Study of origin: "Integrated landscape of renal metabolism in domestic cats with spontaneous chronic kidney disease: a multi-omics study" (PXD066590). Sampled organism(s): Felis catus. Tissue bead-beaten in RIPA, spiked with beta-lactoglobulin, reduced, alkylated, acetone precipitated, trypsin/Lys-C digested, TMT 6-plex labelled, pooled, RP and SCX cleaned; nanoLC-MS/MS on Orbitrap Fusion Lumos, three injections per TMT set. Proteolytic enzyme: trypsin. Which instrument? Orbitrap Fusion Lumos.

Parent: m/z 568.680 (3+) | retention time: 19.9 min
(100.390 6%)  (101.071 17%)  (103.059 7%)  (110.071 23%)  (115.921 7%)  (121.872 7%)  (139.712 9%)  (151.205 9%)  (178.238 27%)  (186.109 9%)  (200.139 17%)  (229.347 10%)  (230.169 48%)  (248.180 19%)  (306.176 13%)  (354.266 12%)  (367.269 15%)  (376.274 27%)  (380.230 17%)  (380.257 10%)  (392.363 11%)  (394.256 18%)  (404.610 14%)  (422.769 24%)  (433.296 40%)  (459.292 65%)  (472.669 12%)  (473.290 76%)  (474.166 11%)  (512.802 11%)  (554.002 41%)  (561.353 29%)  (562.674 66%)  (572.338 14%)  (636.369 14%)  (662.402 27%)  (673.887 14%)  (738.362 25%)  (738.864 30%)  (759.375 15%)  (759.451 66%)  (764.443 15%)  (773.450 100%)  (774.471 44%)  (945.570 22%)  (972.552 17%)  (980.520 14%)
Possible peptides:
1. [+229.1629]-K[+229.1629]AEGTPTQGK[+229.1629]: 0.99
Calculated monoisotopic mass: 1703.0186 Da
Backbone bonds with an ion: 7 of 9
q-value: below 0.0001
Source protein: Ribosome receptor lysine/proline rich domain-containing protein (RRBP1, A0ABI7VW53)
Protein's organism: Felis catus
Neutral mass: 1703.018 Da
Residues the ladder does not order: K1-E3
Fragment ions: 101.071 [Imm-Q] | 230.169 [tag ion] | 376.274 [y1] | 380.230 [y5^2+] | 394.256 [b3^2+] | 422.769 [b4^2+] | 433.296 [y2] | 473.290 [b5^2+] | 561.353 [y3] | 562.674 [p-18^3+] | 572.338 [b7^2+] | 636.369 [b8^2+] | 662.402 [y4] | 759.451 [y5] | 945.570 [b5]